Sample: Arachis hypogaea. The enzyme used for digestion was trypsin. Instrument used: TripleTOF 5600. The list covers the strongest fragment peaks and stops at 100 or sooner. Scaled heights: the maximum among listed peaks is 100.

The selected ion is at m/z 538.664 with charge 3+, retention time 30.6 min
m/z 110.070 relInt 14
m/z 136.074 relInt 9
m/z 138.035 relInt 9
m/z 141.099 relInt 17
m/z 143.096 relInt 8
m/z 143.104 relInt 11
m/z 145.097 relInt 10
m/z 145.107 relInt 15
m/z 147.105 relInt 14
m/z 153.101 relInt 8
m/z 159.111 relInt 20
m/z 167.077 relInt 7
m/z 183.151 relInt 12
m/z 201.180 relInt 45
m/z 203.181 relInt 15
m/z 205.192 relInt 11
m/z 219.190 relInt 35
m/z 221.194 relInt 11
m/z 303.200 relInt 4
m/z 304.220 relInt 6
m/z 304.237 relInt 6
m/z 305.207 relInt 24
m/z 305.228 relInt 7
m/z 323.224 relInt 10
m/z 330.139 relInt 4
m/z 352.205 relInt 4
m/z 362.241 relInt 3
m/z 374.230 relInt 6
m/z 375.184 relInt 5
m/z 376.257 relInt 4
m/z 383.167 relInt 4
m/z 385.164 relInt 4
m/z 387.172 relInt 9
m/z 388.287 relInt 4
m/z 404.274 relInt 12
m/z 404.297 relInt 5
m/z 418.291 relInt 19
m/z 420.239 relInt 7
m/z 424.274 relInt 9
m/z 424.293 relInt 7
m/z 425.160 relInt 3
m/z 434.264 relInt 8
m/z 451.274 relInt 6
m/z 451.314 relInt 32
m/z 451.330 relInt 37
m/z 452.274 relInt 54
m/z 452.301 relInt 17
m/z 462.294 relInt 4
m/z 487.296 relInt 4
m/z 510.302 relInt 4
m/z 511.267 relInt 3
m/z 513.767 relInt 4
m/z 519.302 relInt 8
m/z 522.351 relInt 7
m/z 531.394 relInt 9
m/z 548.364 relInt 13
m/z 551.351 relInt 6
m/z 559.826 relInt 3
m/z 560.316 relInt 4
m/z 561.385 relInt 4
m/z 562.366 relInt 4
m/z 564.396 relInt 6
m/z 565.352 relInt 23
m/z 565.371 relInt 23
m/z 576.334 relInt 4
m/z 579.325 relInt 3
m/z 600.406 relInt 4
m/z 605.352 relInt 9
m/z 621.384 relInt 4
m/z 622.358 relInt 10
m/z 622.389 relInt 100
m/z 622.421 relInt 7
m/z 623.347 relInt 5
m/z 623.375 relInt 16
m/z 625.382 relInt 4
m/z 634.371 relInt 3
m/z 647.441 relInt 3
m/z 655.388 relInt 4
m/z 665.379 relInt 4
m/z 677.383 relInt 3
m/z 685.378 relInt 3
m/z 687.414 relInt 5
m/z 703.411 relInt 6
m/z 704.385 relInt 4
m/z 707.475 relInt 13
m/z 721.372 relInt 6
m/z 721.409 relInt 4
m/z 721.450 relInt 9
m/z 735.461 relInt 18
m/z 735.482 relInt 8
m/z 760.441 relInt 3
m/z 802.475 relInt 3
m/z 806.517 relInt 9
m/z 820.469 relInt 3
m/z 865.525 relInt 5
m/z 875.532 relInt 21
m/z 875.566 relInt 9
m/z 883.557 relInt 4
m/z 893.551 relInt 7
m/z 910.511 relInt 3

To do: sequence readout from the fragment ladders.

Precursor at m/z 538.664 and 3+, hence neutral mass 1612.970 Da.

Series: y; read from: C-terminus; start: water plus a proton (19.018):
y1 451.314: +432.296 = K(+304.21)
y2 565.352: +114.038 = N
y? 721.450: +156.098 = maybe R, or G + V; order not shown
Mass difference, last y ion to MH+: 892.53 = an unresolved gap

The b ladder begins at 1.007 (a proton) and is read from the N-terminus:
b1 452.274: +451.267 = F with the terminal +304.21
b2 565.371: +113.097 = L/I
b3 622.389: +57.018 = G
b4 735.461: +113.072 = L/I
b5 806.517: +71.056 = A
b6 893.551: +87.034 = S

Combined: (itraq8)-FLGLAS<156.098>NK(itraq8). These steps give only the mass of each gap. L is written for L/I.

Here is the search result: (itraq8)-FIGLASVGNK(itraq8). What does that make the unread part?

VG weighs 156.090, for the gap of 156.098.
Its calculated mass is 1612.976 Da, and the precursor gives 1612.970.

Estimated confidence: 99%
Marked peaks: 424.29 -> a1, 451.31 -> y1, 452.27 -> b1, 565.35 -> y2, 565.37 -> b2, 605.35 -> y3-NH3, 622.39 -> b3, 707.48 -> a4, 721.45 -> y4, 735.46 -> b4, 806.52 -> b5, 875.53 -> b6-H2O, 893.55 -> b6